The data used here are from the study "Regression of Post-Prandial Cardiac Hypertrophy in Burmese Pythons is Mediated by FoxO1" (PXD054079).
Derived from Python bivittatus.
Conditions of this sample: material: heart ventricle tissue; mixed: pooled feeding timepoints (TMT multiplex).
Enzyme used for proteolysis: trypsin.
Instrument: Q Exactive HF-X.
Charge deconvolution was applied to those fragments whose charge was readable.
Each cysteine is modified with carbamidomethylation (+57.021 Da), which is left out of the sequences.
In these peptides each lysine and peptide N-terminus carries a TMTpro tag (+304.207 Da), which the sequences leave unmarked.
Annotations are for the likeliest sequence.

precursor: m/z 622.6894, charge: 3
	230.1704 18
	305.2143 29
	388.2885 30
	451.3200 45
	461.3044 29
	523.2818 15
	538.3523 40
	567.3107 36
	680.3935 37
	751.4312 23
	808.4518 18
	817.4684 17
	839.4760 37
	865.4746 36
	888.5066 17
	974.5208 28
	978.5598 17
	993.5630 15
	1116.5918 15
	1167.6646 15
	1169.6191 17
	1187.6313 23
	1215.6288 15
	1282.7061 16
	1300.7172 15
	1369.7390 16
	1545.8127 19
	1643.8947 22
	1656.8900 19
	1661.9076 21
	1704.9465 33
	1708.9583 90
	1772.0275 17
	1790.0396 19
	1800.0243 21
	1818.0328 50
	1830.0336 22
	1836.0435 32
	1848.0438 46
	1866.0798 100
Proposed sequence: no reliable match